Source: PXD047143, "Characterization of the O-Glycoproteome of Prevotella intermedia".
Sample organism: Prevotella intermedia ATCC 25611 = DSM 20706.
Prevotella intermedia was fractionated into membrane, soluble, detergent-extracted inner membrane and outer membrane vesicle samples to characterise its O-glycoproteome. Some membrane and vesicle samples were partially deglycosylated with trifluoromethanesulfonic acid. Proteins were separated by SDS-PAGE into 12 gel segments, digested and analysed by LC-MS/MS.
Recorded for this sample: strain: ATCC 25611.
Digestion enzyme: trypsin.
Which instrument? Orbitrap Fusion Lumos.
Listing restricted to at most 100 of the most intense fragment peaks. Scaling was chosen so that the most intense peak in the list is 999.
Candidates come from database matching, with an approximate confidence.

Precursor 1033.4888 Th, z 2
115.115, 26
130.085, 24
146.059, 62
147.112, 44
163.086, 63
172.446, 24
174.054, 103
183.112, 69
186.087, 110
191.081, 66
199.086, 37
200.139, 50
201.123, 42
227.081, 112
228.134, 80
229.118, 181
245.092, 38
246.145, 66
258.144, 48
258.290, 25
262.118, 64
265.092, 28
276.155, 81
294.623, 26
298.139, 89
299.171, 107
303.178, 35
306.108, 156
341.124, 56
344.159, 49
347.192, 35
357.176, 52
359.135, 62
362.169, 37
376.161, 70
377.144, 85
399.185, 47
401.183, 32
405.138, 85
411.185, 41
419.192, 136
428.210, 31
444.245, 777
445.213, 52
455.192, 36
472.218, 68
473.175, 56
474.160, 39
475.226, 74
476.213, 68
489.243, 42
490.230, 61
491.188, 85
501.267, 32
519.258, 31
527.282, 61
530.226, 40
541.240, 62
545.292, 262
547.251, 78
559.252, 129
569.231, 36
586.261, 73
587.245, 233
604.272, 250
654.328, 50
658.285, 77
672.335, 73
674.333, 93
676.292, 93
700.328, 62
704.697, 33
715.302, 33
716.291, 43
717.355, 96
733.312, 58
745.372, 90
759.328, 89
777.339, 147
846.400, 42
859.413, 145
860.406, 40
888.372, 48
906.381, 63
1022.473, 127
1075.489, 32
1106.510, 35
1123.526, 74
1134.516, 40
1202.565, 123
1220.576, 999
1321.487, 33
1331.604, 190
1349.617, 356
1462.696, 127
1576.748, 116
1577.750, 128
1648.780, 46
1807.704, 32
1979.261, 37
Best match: IDW[+3.9949]ANIEPTYNAETPAEK
P(correct): 90%
Molecular formula: C91H136N22O33
Error: -0.5 ppm
Cleavages seen: 16 of 17
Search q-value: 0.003
Observed mass: 2064.963 Da
Peak labels: y1 +K at 147.11 | y2 +E at 276.16 | y3 +A at 347.19 | y4 +P at 444.25 | y5 +T at 545.29 | y6 +E at 674.33 | y7 +A at 745.37 | y8 +N at 859.41 | y9 +Y at 1022.47 | y10 +T at 1123.53 | y11 +P at 1220.58 | y12 +E at 1349.62 | y13 +I at 1462.70 | y14 +N at 1576.75 | b2 +ID at 229.12 | b3 +W[+3.9949] at 419.19 | b4 +A at 490.23 | b5 +N at 604.27 | b6 +I at 717.36 | b7 +E at 846.40 | y1-NH3 at 130.09 | y2-H2O at 258.14 | y5-H2O at 527.28 | y11-H2O at 1202.57 | y12-H2O at 1331.60 | b3-H2O at 401.18 | b4-H2O at 472.22 | b5-H2O at 586.26 | b5-NH3 at 587.25 | b6-NH3 at 700.33 | a2 at 201.12 | AN internal at 186.09 | NI-CO internal at 200.14 | NI internal at 228.13 | W[+3.9949]A internal at 262.12 | PAE internal at 298.14 | ANI internal at 299.17 | DW[+3.9949] internal at 306.11 | PTY-H2O internal at 344.16 | NIE internal at 357.18 | PTY internal at 362.17 | W[+3.9949]AN internal at 376.16 | DW[+3.9949]A internal at 377.14 | AETP internal at 399.19 | ANIE internal at 428.21 | PTYN internal at 476.21 | W[+3.9949]ANI internal at 489.24 | DW[+3.9949]AN internal at 491.19 | PTYNA internal at 547.25 | PTYNAE internal at 676.29 | y14+i at 1577.75